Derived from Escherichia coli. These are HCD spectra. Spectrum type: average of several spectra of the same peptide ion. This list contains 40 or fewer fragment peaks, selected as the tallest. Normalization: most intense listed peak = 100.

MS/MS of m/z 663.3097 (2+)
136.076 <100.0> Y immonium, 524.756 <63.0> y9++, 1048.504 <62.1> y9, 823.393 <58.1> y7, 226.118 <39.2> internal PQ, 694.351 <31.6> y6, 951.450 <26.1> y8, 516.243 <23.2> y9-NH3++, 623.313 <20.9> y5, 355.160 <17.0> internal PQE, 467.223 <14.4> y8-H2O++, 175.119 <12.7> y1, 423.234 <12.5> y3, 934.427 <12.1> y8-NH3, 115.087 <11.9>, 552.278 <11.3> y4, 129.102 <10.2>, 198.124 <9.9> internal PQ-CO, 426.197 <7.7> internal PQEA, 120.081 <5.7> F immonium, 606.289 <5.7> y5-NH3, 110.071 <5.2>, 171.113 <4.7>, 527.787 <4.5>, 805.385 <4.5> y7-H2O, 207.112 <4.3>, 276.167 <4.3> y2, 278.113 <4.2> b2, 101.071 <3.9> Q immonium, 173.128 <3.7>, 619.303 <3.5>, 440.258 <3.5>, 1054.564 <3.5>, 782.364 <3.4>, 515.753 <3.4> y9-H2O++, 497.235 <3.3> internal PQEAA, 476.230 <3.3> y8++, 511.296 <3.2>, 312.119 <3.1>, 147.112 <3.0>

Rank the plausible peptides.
{"AY(+43.01)PQEAAEFTR": 0.99}

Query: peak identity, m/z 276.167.
The m/z 276.167 peak is y2, meaning the last 2 residues (TR), charge 1+.